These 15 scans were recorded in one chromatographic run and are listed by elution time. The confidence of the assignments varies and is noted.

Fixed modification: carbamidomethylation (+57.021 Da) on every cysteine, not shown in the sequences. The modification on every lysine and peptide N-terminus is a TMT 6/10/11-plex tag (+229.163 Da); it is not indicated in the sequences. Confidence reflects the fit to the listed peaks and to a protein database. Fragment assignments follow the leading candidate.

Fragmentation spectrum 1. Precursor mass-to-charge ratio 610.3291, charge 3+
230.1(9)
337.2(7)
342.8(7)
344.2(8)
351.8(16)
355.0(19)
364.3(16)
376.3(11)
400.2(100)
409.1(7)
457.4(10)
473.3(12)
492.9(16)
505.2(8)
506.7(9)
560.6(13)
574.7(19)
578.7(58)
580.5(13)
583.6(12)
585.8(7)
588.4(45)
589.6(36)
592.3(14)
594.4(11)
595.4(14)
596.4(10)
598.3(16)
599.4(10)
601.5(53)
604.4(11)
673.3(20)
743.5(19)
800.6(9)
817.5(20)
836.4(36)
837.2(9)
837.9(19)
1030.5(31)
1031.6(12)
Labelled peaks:
376.3	y1 +K
473.3	y2 +P
817.5	y5 +PCS
409.1	y5(2+)
1030.5	y7 +NV
743.5	y11(2+)
344.2	b1 +N
342.8	b4(2+) +PSR
400.2	b5(2+) +N[Deamidated]
457.4	b6(2+) +N
506.7	b7(2+) or y7-H2O(2+)
604.4	prec-H2O(3+)
1031.6	y7 M+1
Interpretation: NPSRN[Deamidated]NVPCSPK, very likely or NPSRNN[Deamidated]VPCSPK, long shot
Positional isomers that this scan does not fully resolve.
Residues whose order the peaks leave open: P2-R4, P8-S10

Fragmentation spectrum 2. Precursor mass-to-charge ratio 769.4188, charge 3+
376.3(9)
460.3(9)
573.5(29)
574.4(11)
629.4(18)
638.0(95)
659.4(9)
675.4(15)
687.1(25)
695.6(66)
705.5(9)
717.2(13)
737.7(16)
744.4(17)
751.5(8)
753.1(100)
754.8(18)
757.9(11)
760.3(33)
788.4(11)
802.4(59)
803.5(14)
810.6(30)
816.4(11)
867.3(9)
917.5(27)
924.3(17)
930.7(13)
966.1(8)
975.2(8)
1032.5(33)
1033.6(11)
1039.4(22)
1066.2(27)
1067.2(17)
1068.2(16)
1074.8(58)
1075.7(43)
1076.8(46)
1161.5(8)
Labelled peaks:
376.3	y1 +K
675.4	y4 +NNA
788.4	y5 +L
573.5	y6(2+) +K
638.0	y7(2+) +E
695.6	y8(2+) +D
753.1	y9(2+) +D
810.6	y10(2+) +N[Deamidated]
867.3	y11(2+) +L
924.3	y12(2+) +N
460.3	b2 +TE
802.4	b5 +NLN[Deamidated]
917.5	b6 +D
1032.5	b7 +D
1161.5	b8 +E
760.3	b9(2+) +K
816.4	b10(2+) +L
930.7	b12(2+) +NN
966.1	b13(2+) +A
659.4	a4 or y13(3+)
803.5	b5 M+1
1033.6	b7 M+1
Interpretation: TENLN[Deamidated]DDEKLNNAK, near certain
Residues whose order the peaks leave open: T1-E2

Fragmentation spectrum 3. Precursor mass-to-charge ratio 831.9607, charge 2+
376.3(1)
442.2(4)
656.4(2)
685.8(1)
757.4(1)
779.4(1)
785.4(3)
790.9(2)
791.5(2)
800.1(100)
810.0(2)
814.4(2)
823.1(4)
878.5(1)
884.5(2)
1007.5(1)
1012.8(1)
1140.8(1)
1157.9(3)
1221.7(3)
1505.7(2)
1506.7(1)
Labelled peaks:
376.3	y1 +K
779.4	y4 +QQM[Oxidation]
1221.7	y8
442.2	b2 +PD
656.4	b4 +TI
785.4	b5 +E
884.5	b6 +V
823.1	prec-H2O(2+)
Interpretation: PDTIEVQQM[Oxidation]K, very likely
Residues whose order the peaks leave open: P1-D2, T3-I4, Q7-M9

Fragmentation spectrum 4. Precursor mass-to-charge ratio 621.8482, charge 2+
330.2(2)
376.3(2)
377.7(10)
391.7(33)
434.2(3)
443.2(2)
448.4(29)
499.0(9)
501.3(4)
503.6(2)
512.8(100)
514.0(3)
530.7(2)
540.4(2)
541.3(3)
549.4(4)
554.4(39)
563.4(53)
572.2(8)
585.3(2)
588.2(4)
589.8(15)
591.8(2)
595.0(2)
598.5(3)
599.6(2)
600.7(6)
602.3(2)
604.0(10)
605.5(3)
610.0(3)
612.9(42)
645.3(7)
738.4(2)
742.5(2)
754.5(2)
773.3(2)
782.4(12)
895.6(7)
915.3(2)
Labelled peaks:
742.5	y7
501.3	b3 +SAL
588.2	b4 +S
645.3	b5 +G
782.4	b6 +H
391.7	b6(2+)
895.6	b7 +L
448.4	b7(2+)
512.8	b8(2+) +E
563.4	b9(2+) +T
330.2	y3-H2O
443.2	y4-H2O
754.5	a6
612.9	prec-H2O(2+)
Interpretation: SALSGHLETV, near certain
Residues whose order the peaks leave open: S1-L3

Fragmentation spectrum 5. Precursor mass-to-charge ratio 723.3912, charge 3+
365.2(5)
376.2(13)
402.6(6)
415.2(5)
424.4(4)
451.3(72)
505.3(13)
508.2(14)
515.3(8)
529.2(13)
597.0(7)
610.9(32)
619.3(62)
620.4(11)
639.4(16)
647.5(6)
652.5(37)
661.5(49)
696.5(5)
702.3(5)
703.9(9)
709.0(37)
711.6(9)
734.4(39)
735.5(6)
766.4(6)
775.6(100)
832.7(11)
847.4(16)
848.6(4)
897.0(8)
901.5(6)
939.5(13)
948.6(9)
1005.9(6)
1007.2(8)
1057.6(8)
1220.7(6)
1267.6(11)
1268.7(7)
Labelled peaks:
376.2	y1 +K
505.3	y2 +E
619.3	y3 +N
734.4	y4 +N[Deamidated]
847.4	y5 +L
424.4	y5(2+)
948.6	y6 +T
1267.6	y9 +GVY
365.2	b4(2+)
901.5	b6 +GD
451.3	b6(2+)
1057.6	b8 +GV
529.2	b8(2+)
1220.7	b9 +Y
610.9	b9(2+)
661.5	b10(2+) +T
775.6	b12(2+) +LN[Deamidated]
832.7	b13(2+) +N
897.0	b14(2+) +E
597.0	y8-H2O(2+)
652.5	b10-H2O(2+)
709.0	b11-H2O(2+)
766.4	b12-H2O(2+)
620.4	y3 M+1
735.5	y4 M+1
848.6	y5 M+1
1268.7	y9 M+1
Interpretation: LRTEGDGVYTLN[Deamidated]NEK, very likely
Residues whose order the peaks leave open: L1-E4, G5-D6, G7-V8

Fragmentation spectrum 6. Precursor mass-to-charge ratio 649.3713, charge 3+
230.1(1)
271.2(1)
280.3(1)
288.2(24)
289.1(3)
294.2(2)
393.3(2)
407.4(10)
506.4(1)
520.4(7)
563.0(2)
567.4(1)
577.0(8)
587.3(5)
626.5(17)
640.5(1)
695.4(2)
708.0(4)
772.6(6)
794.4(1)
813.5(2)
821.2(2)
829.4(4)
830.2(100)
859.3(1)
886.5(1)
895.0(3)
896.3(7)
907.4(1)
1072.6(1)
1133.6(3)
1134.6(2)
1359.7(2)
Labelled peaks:
288.2	y2 +LR
695.4	y5 +YED
794.4	y6 +V
907.4	y7 +L
1133.6	y9 +PE
1359.7	y11 +PE
587.3	b1 +K
294.2	b1(2+)
813.5	b3 +PE
407.4	b3(2+)
520.4	b5(2+) +PE
577.0	b6(2+) +L
626.5	b7(2+) +V
708.0	b8(2+) +Y
772.6	b9(2+) +E
830.2	b10(2+) +D
1134.6	y9 M+1
Interpretation: KPEPELVYEDLR, near certain
Residues whose order the peaks leave open: P2-E3, P4-E5, L11-R12

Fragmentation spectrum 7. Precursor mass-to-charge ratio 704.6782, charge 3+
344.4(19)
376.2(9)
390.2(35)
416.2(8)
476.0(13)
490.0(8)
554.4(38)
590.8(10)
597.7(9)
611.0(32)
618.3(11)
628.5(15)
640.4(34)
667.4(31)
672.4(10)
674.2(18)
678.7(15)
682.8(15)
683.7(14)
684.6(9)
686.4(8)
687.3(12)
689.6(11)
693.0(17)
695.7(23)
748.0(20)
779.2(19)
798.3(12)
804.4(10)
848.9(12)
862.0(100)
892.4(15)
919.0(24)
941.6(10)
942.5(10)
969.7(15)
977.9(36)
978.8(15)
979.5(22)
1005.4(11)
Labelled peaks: no assignments
Interpretation: no peptide assigned

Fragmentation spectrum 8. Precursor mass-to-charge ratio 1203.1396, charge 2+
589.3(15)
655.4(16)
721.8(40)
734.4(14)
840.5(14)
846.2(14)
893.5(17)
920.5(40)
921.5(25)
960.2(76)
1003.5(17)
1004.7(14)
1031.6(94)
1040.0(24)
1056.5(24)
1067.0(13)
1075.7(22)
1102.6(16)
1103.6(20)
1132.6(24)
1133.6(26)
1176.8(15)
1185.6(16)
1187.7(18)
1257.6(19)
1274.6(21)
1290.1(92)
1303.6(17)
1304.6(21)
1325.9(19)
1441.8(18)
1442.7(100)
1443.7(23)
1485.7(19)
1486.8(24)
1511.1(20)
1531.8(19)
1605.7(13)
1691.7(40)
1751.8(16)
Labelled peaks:
734.4	y5
920.5	y7 +GE
1132.6	y9 +PD
1303.6	y11 +GN
1031.6	y18(2+)
655.4	b4
840.5	b6 +GQ
1003.5	b7 +Y
1102.6	b8 +V
1485.7	b12
921.5	y7 M+1
Interpretation: NVVLGQYVGNPDGEGEATK, very likely
Residues whose order the peaks leave open: V2-L4, G5-Q6, G9-N10, P11-D12, G13-E14, G15-K19

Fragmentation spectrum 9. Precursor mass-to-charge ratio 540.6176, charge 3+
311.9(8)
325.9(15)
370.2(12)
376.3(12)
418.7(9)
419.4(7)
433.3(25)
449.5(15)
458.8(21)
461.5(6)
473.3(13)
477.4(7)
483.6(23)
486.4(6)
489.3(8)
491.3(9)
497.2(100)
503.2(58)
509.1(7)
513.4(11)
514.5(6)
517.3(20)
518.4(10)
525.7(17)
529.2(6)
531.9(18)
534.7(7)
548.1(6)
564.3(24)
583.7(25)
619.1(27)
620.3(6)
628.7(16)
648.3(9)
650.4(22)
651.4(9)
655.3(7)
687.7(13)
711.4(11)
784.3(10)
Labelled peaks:
655.3	y6
784.3	y7 +E
513.4	b3 +LLG
650.4	b4 +H
325.9	b4(2+)
418.7	b5(2+) +W
483.6	b6(2+) +E
548.1	b7(2+) +E
583.7	b8(2+) +A
619.1	b9(2+) +A
687.7	b10(2+) +H
458.8	b10(3+)
497.2	b11(3+) +D
534.7	prec-H2O(3+)
651.4	b4 M+1
Interpretation: LLGHWEEAAHDL, near certain
Residues whose order the peaks leave open: L1-G3

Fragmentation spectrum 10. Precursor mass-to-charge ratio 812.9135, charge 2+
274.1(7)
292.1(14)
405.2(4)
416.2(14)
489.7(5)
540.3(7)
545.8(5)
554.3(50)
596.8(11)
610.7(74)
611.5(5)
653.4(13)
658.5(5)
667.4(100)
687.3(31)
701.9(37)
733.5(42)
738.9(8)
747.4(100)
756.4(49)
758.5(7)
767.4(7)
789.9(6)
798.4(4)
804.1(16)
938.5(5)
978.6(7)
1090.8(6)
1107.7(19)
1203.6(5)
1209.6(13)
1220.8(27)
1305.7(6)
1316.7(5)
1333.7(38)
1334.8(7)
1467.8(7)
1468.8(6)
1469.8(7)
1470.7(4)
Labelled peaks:
292.1	y2 +CL
405.2	y3 +L
938.5	y7
1209.6	y9 +RD
416.2	b2 +AD
687.3	b4 +RD
978.6	b6 +QY
489.7	b6(2+)
1107.7	b7 +E
610.7	b8(2+) +L
1333.7	b9 +L
667.4	b9(2+)
747.4	b10(2+) +C
274.1	y2-H2O
798.4	b5-NH3
1203.6	b8-NH3
1316.7	b9-NH3
1305.7	a9
554.3	b3-H2O or b7(2+)
804.1	prec-H2O(2+)
1334.8	b9 M+1
Interpretation: ADRDQYELLCL, near certain
Residues whose order the peaks leave open: A1-D2, R3-D4, Q5-Y6

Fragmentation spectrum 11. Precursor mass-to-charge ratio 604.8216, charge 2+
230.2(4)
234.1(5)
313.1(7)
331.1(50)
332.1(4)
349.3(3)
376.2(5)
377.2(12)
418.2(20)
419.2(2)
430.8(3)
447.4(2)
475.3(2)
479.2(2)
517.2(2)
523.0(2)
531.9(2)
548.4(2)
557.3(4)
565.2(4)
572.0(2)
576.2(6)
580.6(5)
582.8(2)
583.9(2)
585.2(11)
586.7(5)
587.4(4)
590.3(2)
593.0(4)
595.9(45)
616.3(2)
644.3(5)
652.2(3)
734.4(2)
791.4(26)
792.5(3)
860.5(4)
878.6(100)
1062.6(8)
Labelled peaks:
234.1	y2 +SQ
331.1	y3 +P
418.2	y4 +S
565.2	y5 +F
652.2	y6 +S
557.3	b3 +VDL
644.3	b4 +S
791.4	b5 +F
878.6	b6 +S
1062.6	b8 +PS
313.1	y3-H2O
860.5	b6-H2O
616.3	a4
595.9	prec-H2O(2+)
419.2	y4 M+1
792.5	b5 M+1
Interpretation: VDLSFSPSQ, near certain
Residues whose order the peaks leave open: V1-L3

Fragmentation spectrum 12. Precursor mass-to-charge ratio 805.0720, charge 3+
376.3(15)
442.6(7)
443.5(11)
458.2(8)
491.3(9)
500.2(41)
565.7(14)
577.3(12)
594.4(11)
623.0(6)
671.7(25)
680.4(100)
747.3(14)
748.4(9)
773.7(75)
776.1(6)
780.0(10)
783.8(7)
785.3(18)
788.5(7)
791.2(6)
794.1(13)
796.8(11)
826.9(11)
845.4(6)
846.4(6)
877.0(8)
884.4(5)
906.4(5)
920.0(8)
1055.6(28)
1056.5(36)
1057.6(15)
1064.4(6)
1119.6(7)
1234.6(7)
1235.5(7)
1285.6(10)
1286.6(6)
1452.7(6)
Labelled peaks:
845.4	y7
1055.6	y9 +PI
577.3	b3 +MTD
747.3	b5 +GL
884.4	b6 +H
442.6	b6(2+)
500.2	b7(2+) +N
565.7	b8(2+) +M
785.3	b13(2+)
776.1	b13-H2O(2+)
748.4	b5 M+1
Interpretation: MTDGLHNMGGDPITVIDEIR, likely

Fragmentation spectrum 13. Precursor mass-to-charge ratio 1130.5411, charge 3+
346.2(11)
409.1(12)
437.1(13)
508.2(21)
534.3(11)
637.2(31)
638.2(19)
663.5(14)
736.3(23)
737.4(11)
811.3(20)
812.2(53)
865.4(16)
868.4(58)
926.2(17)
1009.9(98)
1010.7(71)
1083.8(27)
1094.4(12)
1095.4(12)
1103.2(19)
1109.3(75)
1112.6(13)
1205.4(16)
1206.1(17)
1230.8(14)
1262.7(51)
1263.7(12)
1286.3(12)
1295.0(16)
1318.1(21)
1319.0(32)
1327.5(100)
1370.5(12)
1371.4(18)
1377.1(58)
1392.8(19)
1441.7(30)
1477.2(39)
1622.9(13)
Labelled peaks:
736.3	y4
868.4	y13(2+)
1109.3	b14(2+)
1230.8	b16(2+) +EN
1319.0	b18-H2O(2+) or b18-NH3(2+)
1327.5	b6 or b18(2+)
Interpretation: DCKYDYVEVFDGENENGHFRGK + an aluminium ion in place of three protons (+23.958 Da) (site open), toss-up

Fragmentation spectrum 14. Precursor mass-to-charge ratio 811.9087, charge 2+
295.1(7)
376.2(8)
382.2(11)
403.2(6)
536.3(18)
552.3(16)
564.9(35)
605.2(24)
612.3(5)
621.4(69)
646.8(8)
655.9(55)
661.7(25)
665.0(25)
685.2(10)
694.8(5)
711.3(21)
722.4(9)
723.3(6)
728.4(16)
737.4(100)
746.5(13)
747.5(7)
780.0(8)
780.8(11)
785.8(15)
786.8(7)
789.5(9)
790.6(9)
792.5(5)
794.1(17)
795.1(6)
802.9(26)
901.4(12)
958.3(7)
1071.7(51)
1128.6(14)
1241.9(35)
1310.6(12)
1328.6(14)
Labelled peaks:
295.1	y2 +YL
382.2	y3 +S
552.3	y5 +GL
722.4	y7 +GL
685.2	b4
901.4	b6 +TD
958.3	b7 +G
1071.7	b8 +L
1128.6	b9 +G
1241.9	b10 +L
1328.6	b11 +S
1310.6	b11-H2O
802.9	prec-H2O(2+)
723.3	y7 M+1
Interpretation: DPDQTDGLGLSYL, near certain
Residues whose order the peaks leave open: D1-Q4, T5-D6, Y12-L13

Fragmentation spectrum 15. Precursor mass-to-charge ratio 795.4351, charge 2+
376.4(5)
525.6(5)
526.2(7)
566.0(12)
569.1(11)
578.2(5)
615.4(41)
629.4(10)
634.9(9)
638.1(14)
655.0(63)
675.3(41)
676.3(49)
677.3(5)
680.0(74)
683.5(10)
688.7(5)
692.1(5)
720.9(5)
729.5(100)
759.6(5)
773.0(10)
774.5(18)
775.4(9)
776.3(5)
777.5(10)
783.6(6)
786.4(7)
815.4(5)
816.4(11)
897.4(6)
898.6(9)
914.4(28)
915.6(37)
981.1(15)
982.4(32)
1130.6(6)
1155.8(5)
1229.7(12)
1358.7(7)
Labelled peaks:
914.4	y8
676.3	b4
1130.6	b8
1229.7	b9 +V
1358.7	b10 +E
897.4	y8-NH3
786.4	prec-H2O(2+)
677.3	b4 M+1
Interpretation: VYALPEDLVEVN, very likely
Residues whose order the peaks leave open: V1-L4, P5-L8, V11-N12

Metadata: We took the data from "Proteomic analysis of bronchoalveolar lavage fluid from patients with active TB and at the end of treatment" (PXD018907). Organism(s): Homo sapiens. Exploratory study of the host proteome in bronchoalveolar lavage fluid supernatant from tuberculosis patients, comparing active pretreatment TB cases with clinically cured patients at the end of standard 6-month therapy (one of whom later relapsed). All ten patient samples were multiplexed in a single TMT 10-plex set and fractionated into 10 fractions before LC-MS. Sample details: material: bronchoalveolar lavage fluid supernatant; mixed groups: active TB pretreatment and end of treatment in one TMT set; extract: albumin and IgG depleted, C18 StageTip fractionated peptides; fraction: fraction 3. Digestion was done with trypsin. Instrument and fragmentation method: Orbitrap Fusion Lumos, CID. MS2 resolution: low (0.5 m/z tolerance).